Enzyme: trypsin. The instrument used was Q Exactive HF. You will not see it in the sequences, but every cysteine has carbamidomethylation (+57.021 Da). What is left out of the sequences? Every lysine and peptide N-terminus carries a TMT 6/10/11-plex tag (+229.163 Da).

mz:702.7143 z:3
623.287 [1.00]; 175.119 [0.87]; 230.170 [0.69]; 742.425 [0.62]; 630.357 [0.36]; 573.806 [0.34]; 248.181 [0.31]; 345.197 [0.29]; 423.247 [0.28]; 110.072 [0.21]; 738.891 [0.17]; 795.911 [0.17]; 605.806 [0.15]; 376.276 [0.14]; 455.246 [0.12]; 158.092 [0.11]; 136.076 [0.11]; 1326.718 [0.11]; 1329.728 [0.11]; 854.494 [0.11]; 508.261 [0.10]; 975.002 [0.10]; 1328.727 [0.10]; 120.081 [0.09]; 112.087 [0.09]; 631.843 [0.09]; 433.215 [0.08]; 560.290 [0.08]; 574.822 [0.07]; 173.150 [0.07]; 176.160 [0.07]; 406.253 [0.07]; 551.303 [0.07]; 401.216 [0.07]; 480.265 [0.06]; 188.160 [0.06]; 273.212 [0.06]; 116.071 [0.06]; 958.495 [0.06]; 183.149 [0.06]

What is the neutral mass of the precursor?
It is 2105.121 Da, since (m/z − 1.00728) × 3 gives that value.

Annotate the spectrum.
{"y1": 175.119, "y5": 630.357, "y8": 958.495, "y11++": 742.425, "b1": 345.197, "b2": 508.261, "b3": 623.287, "b6++": 574.822, "b7++": 631.843, "b9++": 738.891, "b10++": 795.911, "y1-NH3": 158.092, "a2": 480.265, "internal PAKNVD": 854.494, "imm. R-NH3": 112.087, "imm. Y": 136.076, "intact tag": 230.170}

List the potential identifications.
1. DYDPAKNVDNLLDR [very strong, 99%]

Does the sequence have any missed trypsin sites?
The chain stayed uncut after K6, which makes 1.

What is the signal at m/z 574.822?
m/z 574.822: b6++, the first 6 residues (DYDPAK), charge 2+.

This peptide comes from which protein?
Photosystem I P700 chlorophyll a apoprotein A1 (psaA, Q31LJ0), residues 427 to 440.

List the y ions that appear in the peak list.
y1, y5, y8 and y11.